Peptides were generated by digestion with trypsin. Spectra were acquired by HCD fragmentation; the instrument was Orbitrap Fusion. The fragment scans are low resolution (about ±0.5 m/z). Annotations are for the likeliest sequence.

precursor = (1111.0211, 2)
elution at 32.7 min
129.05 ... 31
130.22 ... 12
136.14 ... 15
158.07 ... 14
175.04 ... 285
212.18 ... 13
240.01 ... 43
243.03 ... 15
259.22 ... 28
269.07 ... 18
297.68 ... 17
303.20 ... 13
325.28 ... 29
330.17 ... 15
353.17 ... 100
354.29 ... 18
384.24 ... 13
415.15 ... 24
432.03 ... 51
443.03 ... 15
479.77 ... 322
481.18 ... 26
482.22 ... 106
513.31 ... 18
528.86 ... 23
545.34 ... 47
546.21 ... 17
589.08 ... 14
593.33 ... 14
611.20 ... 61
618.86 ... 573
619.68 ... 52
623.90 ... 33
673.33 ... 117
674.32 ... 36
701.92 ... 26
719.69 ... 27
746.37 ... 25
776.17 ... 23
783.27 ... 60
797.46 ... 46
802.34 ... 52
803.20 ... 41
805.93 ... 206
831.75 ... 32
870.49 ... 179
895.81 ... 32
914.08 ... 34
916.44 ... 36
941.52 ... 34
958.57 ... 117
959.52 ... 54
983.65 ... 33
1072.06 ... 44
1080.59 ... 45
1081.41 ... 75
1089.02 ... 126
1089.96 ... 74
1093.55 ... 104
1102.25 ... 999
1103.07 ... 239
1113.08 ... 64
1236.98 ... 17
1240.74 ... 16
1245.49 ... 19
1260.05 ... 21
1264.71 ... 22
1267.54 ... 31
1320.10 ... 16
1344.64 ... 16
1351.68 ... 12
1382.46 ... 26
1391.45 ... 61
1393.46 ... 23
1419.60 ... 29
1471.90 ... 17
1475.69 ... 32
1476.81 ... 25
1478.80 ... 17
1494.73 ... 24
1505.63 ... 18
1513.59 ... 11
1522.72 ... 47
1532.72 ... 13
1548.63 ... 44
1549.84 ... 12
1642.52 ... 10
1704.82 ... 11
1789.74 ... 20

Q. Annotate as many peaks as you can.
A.
175.04,y1
432.03,y3
545.34,y4
673.33,y5
802.34,y6
958.57,y7
618.86,y9²⁺
719.69,y11²⁺
805.93,y13²⁺
240.01,b2
353.17,b3
482.22,b4
611.20,b5
783.27,b7
1419.60,b12
1548.63,b13
1789.74,b15
415.15,y3-NH3
941.52,y7-NH3
1522.72,y12-NH3
325.28,a3
1391.45,a12
870.49,b8 or y14²⁺
1102.25,prec-H2O²⁺
354.29,b3 iso1
546.21,y4 iso1
674.32,y5 iso1
959.52,y7 iso1

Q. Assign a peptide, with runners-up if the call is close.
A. [Gln->pyro-Glu]-QQIEEATSDYDREKLQER (99%)

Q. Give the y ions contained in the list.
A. y1, y3, y4, y5, y6, y7, y9, y11 and y13.